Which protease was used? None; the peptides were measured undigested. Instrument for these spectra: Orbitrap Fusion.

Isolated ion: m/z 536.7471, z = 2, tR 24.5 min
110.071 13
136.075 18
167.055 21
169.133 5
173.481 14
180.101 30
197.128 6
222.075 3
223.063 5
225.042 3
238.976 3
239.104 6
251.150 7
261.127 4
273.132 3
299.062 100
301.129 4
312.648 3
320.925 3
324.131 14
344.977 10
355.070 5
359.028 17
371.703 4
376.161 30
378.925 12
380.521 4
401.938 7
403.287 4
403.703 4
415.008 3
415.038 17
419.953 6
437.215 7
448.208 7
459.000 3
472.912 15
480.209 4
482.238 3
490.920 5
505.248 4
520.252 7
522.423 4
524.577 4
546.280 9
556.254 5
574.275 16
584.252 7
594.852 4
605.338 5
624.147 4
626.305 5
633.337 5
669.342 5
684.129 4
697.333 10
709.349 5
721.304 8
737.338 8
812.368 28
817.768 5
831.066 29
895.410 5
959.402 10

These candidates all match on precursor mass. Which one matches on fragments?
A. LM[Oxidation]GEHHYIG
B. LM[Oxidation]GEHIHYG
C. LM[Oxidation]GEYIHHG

B. Matched b and y ions: 7 for A, 9 for B and 5 for C.

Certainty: confident, 99%
Peak labels:
| m/z | ion |
|---|---|
| 239.10 | y2 |
| 376.16 | y3 |
| 626.31 | y5 |
| 812.37 | y7 |
| 959.40 | y8 |
| 480.21 | y8++ |
| 261.13 | b2 |
| 584.25 | b5 |
| 697.33 | b6 |
| 737.34 | y6-H2O |
| 895.41 | y8-CH4SO |
| 448.21 | y8-CH4SO++ |
| 197.13 | b2-CH4SO |
| 520.25 | b5-CH4SO |
| 633.34 | b6-CH4SO |
| 556.25 | a5 |
| 669.34 | a6 |
| 324.13 | internal GEH |
| 437.22 | internal GEHI |
| 110.07 | imm H |
| 136.08 | imm Y |